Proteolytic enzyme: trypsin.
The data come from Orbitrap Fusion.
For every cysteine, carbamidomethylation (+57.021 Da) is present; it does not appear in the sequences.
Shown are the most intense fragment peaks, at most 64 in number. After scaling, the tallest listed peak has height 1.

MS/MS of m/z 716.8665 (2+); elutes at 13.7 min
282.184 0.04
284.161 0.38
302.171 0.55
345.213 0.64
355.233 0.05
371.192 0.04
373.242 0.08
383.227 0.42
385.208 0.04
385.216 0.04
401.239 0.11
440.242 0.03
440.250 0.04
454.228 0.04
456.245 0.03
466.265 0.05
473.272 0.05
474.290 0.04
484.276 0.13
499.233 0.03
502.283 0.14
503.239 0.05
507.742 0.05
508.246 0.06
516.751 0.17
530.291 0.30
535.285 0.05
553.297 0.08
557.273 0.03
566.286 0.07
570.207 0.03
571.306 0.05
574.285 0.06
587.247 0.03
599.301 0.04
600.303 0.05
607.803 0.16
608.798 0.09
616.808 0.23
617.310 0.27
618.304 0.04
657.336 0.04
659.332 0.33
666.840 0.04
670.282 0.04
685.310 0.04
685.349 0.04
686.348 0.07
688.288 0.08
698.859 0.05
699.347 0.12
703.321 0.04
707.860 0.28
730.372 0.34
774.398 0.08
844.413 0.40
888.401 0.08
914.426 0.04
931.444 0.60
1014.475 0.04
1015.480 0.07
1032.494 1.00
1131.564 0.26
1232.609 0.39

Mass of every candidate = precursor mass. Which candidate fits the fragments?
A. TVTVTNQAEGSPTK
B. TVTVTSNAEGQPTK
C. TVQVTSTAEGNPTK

B, TVTVTSNAEGQPTK.

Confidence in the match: near certain, 99%
Fragment annotation:
- b3-H2O, 284.161
- b3, 302.171
- y3, 345.213
- a4, 373.242
- b4-H2O, 383.227
- b4, 401.239
- y4-NH3, 456.245
- y4, 473.272
- a5, 474.290
- b5-H2O, 484.276
- b5, 502.283
- y10-H2O^2, 507.742
- y10^2, 516.751
- y5, 530.291
- y11^2, 566.286
- b6-H2O, 571.306
- y12-H2O^2, 607.803
- y12^2, 616.808
- y12^2 iso1, 617.310
- y13-H2O^2, 657.336
- y6, 659.332
- b7-H2O, 685.349
- prec-H2O^2, 707.860
- y7, 730.372
- b8, 774.398
- y8, 844.413
- y9-NH3, 914.426
- y9, 931.444
- y10-H2O, 1014.475
- y10, 1032.494
- y11, 1131.564
- y12, 1232.609